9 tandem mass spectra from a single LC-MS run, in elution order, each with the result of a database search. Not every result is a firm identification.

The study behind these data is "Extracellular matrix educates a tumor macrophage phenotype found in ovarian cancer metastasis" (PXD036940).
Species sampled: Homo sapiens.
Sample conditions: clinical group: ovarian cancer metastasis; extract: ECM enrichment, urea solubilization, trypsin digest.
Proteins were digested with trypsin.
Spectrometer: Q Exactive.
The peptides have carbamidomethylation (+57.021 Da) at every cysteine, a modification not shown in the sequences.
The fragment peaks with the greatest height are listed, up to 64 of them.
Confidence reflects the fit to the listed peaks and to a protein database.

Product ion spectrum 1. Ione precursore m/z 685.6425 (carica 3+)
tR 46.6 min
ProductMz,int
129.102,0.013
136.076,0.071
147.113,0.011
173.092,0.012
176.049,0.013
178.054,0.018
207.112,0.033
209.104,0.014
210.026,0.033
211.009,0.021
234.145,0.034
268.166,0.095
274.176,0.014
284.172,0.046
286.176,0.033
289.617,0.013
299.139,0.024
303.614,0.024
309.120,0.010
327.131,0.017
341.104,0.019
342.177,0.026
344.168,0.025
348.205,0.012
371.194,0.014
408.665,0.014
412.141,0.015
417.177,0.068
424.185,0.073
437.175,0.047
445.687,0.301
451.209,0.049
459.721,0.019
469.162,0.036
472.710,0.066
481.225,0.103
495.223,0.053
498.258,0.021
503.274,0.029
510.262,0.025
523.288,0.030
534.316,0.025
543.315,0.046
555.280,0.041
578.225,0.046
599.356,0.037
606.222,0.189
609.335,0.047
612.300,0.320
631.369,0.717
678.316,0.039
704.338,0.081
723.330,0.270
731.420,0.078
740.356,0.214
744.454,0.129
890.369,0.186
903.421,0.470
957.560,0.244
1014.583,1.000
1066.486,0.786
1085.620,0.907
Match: (carb)-CHAGHLNGVYYQGGTYSK
Probability correct: 0.90
Alternatives: none close
PTMs: carbamylation on the N-terminus | Molecular formula: C89H127N27O28S | Calculated mass: 2053.9065 Da | Bond coverage: 14 of 17 | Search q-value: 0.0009 | Protein match: Fibrinogen gamma chain (FGG, P02679) | Position in protein: 365-382 | Organism: Homo sapiens | Order not shown by the fragments: C1-H2, L6-N7, T15-Y16
Fragment annotation:
| m/z | ion |
|---|---|
| 129.102 | y1-H2O |
| 136.076 | immonium Y |
| 147.113 | y1 |
| 176.049 | a1 |
| 209.104 | int HA |
| 234.145 | y2 |
| 299.139 | int YY-CO |
| 303.614 | b5^2 |
| 327.131 | int YY |
| 341.104 | b2 |
| 408.665 | b7-NH3^2 |
| 412.141 | b3 |
| 417.177 | b7^2 |
| 437.175 | b8-NH3^2 |
| 445.687 | b8^2 |
| 469.162 | b4 |
| 481.225 | y4-NH3 |
| 495.223 | b9^2 |
| 498.258 | y4 |
| 555.280 | y5 |
| 578.225 | a5 |
| 606.222 | b5 |
| 612.300 | y6 |
| 723.330 | y7-NH3 |
| 740.356 | y7 |
| 890.369 | b8 |
| 903.421 | y8 |
| 1066.486 | y9 |

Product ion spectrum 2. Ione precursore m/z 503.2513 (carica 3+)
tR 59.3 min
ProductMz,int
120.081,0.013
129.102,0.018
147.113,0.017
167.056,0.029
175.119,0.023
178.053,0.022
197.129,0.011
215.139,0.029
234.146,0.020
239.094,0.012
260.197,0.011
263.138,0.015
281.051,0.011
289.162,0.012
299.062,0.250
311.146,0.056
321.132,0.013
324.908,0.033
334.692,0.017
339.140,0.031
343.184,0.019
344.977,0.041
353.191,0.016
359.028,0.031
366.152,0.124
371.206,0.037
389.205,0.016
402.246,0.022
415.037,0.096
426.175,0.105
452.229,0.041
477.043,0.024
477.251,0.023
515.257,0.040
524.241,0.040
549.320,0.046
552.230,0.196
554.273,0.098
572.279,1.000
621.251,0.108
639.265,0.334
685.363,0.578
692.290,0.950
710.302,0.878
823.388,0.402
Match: (carb)-ANHWSAIIGGSHSK
Probability correct: 0.90
Alternatives: none close
PTMs: carbamylation on the N-terminus | Molecular formula: C65H98N22O20 | Calculated mass: 1506.7328 Da | Bond coverage: 10 of 13 | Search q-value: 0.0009 | Protein match: Spondin-1 (SPON1, Q9HCB6) | Position in protein: 228-241 | Organism: Homo sapiens | Order not shown by the fragments: A1-H3, G10-S11
Fragment annotation:
| m/z | ion |
|---|---|
| 129.102 | y1-H2O |
| 147.113 | y1 |
| 234.146 | y2 |
| 339.140 | int GGSH |
| 343.184 | y7^2 |
| 353.191 | y3-H2O |
| 366.152 | b3 |
| 371.206 | y3 |
| 515.257 | y5 |
| 552.230 | b4 |
| 554.273 | y6-H2O |
| 572.279 | y6 |
| 621.251 | b5-H2O |
| 639.265 | b5 |
| 685.363 | y7 |
| 692.290 | b6-H2O |
| 710.302 | b6 |
| 823.388 | b7 |

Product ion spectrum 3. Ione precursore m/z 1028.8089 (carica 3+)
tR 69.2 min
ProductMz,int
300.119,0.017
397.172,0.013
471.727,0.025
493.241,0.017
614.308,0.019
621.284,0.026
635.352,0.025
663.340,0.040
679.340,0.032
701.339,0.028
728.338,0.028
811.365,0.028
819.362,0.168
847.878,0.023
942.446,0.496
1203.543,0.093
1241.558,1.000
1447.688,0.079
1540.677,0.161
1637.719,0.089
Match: GLP(ox)GPP(ox)GAPGPQGFQGPP(ox)GEP(ox)GEP(ox)GASGPMGPR
Probability correct: 0.35
Alternatives: something unlisted - 0.65
Fragment annotation:
| m/z | ion |
|---|---|
| 300.119 | int P(ox)GE |
| 397.172 | int PP(ox)GE |
| 471.727 | y10^2 |
| 493.241 | int PP(ox)GAPG |
| 614.308 | y6 |
| 621.284 | y13^2 |
| 679.340 | b8 |
| 701.339 | y7 |
| 819.362 | y17^2 |
| 847.878 | y18^2 |
| 942.446 | y10 |
| 1203.543 | y25^2 |
| 1241.558 | y13 |
| 1447.688 | b16 |
| 1540.677 | y16 |
| 1637.719 | y17 |

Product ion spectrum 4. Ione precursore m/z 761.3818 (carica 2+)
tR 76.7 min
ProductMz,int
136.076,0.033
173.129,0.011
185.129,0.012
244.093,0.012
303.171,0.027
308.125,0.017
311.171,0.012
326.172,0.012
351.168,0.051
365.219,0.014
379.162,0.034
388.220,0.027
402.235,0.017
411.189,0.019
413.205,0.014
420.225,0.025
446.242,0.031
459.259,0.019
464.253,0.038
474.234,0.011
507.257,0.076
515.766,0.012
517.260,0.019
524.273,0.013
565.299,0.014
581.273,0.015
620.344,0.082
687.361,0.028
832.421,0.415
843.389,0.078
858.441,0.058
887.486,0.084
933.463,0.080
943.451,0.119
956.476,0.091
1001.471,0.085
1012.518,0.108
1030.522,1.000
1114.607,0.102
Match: IASGYPTPDISWSK
Probability correct: 0.99
Alternatives: none close
PTMs: none | Molecular formula: C70H104N16O22 | Calculated mass: 1520.7511 Da | Bond coverage: 7 of 13 | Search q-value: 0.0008 | Protein match: Basement membrane-specific heparan sulfate proteoglycan core protein (HSPG2, P98160) | Position in protein: 3597-3610 | Organism: Homo sapiens | Order not shown by the fragments: I1-A2, S3-Y5, P8-D9, W12-K14
Fragment annotation:
| m/z | ion |
|---|---|
| 136.076 | immonium Y |
| 185.129 | b2 |
| 308.125 | int SGY |
| 311.171 | b4-H2O |
| 326.172 | int PDI |
| 379.162 | int ASGY |
| 411.189 | int PTPD |
| 413.205 | int PDIS |
| 420.225 | y3 |
| 474.234 | b5-H2O |
| 507.257 | y4 |
| 515.766 | y9^2 |
| 524.273 | int PTPDI |
| 620.344 | y5 |
| 832.421 | y7 |
| 933.463 | y8 |
| 1012.518 | y9-H2O |
| 1030.522 | y9 |

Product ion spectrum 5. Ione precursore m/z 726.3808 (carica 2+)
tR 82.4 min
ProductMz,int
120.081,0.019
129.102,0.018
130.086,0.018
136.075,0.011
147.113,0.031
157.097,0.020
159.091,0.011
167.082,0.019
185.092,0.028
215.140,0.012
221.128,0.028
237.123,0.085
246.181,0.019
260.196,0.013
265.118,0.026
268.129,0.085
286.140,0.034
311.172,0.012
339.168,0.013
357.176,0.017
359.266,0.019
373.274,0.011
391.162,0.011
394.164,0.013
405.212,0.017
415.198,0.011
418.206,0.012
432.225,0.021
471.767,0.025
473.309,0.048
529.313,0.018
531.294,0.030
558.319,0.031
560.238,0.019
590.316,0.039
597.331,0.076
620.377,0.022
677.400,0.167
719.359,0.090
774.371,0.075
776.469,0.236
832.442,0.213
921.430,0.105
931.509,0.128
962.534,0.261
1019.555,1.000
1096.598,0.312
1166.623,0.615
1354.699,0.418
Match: PSTFGGEVGFNIVK
Probability correct: 0.99
Alternatives: none close
PTMs: none | Molecular formula: C67H102N16O20 | Calculated mass: 1450.7456 Da | Bond coverage: 12 of 13 | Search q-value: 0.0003 | Protein match: Prostaglandin G/H synthase 1 (PTGS1, P23219) | Position in protein: 546-559 | Organism: Homo sapiens | Order not shown by the fragments: G6-E7
Fragment annotation:
| m/z | ion |
|---|---|
| 120.081 | immonium F |
| 129.102 | y1-H2O |
| 130.086 | y1-NH3 |
| 147.113 | y1 |
| 157.097 | a2 |
| 167.082 | b2-H2O |
| 185.092 | b2 |
| 246.181 | y2 |
| 268.129 | b3-H2O |
| 286.140 | b3 |
| 359.266 | y3 |
| 391.162 | int FGGE |
| 415.198 | b4-H2O |
| 418.206 | int VGFN |
| 432.225 | int GFNI |
| 473.309 | y4 |
| 620.377 | y5 |
| 677.400 | y6 |
| 776.469 | y7 |
| 962.534 | y9 |
| 1019.555 | y10 |
| 1166.623 | y11 |
| 1354.699 | y13 |

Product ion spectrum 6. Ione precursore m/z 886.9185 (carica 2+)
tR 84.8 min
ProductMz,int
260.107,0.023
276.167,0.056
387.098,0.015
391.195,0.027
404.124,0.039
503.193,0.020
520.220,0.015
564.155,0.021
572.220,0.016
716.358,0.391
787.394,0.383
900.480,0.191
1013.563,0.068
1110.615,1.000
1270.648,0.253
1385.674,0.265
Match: VCQDCPLLAPLN(deam)DTR
Probability correct: 0.95
Alternatives: none close
PTMs: deamidation on N12 | Molecular formula: C73H121N21O26S2 | Calculated mass: 1771.8233 Da | Bond coverage: 10 of 14 | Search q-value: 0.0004 | Protein match: Alpha-2-HS-glycoprotein (AHSG, P02765) | Position in protein: 145-159 | Organism: Homo sapiens | Order not shown by the fragments: V1-C2, P10-N12, T14-R15
Fragment annotation:
| m/z | ion |
|---|---|
| 260.107 | b2 |
| 276.167 | y2 |
| 391.195 | y3 |
| 404.124 | int CQD |
| 503.193 | b4 |
| 564.155 | int CQDC |
| 716.358 | y6 |
| 787.394 | y7 |
| 900.480 | y8 |
| 1013.563 | y9 |
| 1110.615 | y10 |
| 1270.648 | y11 |
| 1385.674 | y12 |

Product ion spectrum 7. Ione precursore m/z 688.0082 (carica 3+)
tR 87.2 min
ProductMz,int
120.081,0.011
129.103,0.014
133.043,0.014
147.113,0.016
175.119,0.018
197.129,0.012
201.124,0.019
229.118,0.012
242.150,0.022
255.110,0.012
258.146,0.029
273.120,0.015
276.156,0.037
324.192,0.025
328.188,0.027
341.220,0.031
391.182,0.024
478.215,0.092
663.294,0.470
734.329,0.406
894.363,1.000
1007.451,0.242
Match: QLVLN(deam)LTGNTLCAGGASDEK
Probability correct: 0.55
Alternatives: QLVLNLTGN(deam)TLCAGGASDEK - 0.35
Protein match: Podocalyxin (PODXL, O00592) | Position in protein: 356-375 | Organism: Homo sapiens
Fragment annotation (first sequence):
| m/z | ion |
|---|---|
| 129.103 | y1-H2O |
| 133.043 | immonium C(cam) |
| 147.113 | y1 |
| 201.124 | int LN(deam)-CO |
| 229.118 | int LN(deam) |
| 242.150 | b2 |
| 255.110 | int TGN-H2O |
| 258.146 | y2-H2O |
| 273.120 | int TGN |
| 276.156 | y2 |
| 324.192 | b3-NH3 |
| 328.188 | int VLN(deam) |
| 341.220 | b3 |
| 391.182 | y3 |
| 478.215 | y4 |
| 663.294 | y7 |
| 734.329 | y8 |
| 894.363 | y9 |
| 1007.451 | y10 |

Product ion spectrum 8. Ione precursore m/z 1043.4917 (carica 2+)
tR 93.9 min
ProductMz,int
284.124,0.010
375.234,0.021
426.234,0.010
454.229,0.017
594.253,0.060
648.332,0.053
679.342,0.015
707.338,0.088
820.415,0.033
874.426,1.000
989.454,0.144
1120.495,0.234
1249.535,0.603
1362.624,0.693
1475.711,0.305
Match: GNVGPDALIEMDPEASDLSR
Probability correct: 0.90
Alternatives: none close
PTMs: none | Molecular formula: C86H140N24O34S | Calculated mass: 2084.9684 Da | Bond coverage: 8 of 19 | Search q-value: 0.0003 | Protein match: Cartilage acidic protein 1 (CRTAC1, Q9NQ79) | Position in protein: 201-220 | Organism: Homo sapiens | Order not shown by the fragments: G1-A7, P13-E14, A15-D17, L18-R20
Fragment annotation:
| m/z | ion |
|---|---|
| 284.124 | int PDA |
| 375.234 | y3 |
| 594.253 | b7-NH3 |
| 648.332 | y6 |
| 707.338 | b8-NH3 |
| 820.415 | b9-NH3 |
| 874.426 | y8 |
| 989.454 | y9 |
| 1120.495 | y10 |
| 1249.535 | y11 |
| 1362.624 | y12 |
| 1475.711 | y13 |

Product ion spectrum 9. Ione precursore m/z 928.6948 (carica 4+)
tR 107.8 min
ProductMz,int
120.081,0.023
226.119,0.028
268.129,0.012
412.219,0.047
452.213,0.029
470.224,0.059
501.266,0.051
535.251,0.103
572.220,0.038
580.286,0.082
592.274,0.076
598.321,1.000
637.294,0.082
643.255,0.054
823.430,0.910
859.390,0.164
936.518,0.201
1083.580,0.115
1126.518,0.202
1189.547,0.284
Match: TGDAGPVGP(ox)P(ox)GPPGP(ox)P(ox)GPPGPPSAGFDFSFLPQPPQEK
Probability correct: 0.15
Alternatives: TGDAGPVGP(ox)PGPP(ox)GP(ox)P(ox)GPPGPPSAGFDFSFLPQPPQEK - 0.15; something unlisted - 0.70
Too few site-determining ions to place the modification firmly.
Fragment annotation (first sequence):
| m/z | ion |
|---|---|
| 120.081 | immonium F |
| 226.119 | int PQ |
| 268.129 | int P(ox)GP |
| 412.219 | y7^2 |
| 452.213 | int PPQE |
| 501.266 | y4 |
| 535.251 | int P(ox)P(ox)GPPG |
| 598.321 | y5 |
| 637.294 | b8-H2O |
| 823.430 | y7 |
| 936.518 | y8 |
| 1083.580 | y9 |
| 1189.547 | b14 |